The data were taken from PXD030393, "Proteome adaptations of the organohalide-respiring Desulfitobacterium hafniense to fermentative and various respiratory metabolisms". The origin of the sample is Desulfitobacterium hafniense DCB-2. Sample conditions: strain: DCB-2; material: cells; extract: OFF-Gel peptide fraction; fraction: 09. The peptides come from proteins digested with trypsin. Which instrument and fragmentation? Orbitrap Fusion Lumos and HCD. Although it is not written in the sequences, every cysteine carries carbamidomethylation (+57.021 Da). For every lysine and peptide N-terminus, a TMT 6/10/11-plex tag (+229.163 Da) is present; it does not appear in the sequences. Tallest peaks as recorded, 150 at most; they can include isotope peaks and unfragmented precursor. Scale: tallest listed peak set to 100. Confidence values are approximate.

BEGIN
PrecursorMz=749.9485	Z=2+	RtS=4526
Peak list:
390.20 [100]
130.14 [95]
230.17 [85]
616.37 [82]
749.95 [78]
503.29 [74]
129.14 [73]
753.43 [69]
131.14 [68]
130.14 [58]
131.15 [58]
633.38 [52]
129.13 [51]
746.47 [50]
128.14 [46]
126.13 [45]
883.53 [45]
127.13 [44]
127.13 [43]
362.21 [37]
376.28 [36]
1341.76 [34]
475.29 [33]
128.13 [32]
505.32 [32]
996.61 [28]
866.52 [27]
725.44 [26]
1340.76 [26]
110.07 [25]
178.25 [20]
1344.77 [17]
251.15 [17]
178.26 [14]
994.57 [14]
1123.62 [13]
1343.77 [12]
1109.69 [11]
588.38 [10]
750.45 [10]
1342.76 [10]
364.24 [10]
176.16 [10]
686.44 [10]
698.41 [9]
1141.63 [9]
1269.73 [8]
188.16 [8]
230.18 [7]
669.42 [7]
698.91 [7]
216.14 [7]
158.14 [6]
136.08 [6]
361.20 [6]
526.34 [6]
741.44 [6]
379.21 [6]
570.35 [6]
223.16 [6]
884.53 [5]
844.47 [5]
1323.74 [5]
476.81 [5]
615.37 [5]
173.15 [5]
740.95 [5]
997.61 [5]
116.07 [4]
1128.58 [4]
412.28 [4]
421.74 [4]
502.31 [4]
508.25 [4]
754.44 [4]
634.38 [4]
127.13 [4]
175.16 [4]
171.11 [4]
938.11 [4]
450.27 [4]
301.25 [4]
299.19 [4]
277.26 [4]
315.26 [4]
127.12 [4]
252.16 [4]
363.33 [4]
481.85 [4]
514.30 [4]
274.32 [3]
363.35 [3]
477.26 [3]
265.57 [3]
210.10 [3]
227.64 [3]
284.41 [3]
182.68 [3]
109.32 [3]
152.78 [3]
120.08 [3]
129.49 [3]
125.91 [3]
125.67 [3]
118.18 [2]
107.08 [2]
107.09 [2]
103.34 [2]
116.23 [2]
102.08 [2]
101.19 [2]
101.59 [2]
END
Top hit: CILHLQEK (0.99)
PTMs: only the fixed ones
Monoisotopic mass: 1497.8743 Da
Share of listed intensity explained: 81%
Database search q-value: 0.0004
Source protein: Carboxynorspermidine decarboxylase (Dhaf_1556, B8FP81)
Protein positions: 222-229
Order taken from the database: none
Peaks accounted for: 110.07 = imm(H); 126.13 = tag reporter; 127.12 = tag reporter; 127.13 = tag reporter; 127.13 = tag reporter; 127.13 = tag reporter; 128.13 = tag reporter; 128.14 = tag reporter; 129.13 = tag reporter; 129.14 = tag reporter; 130.14 = tag reporter; 130.14 = tag reporter; 131.14 = tag reporter; 131.15 = tag reporter; 223.16 = int LH-CO; 230.17 = whole tag; 251.15 = int LH; 252.16 = int LH 13C; 362.21 = a1; 364.24 = int ILH; 376.28 = y1; 379.21 = int HLQ; 390.20 = b1; 475.29 = a2; 503.29 = b2; 505.32 = y2; 508.25 = int HLQE; 588.38 = a3; 615.37 = y3-H2O; 616.37 = b3; 633.38 = y3; 634.38 = y3 13C; 725.44 = a4; 740.95 = prec-H2O^2; 741.44 = prec-NH3^2; 746.47 = y4; 749.95 = prec^2; 750.45 = prec^2 13C; 753.43 = b4; 754.44 = b4 13C; 866.52 = b5; 883.53 = y5; 884.53 = y5 13C; 994.57 = b6; 996.61 = y6; 997.61 = y6 13C; 1109.69 = y7; 1123.62 = b7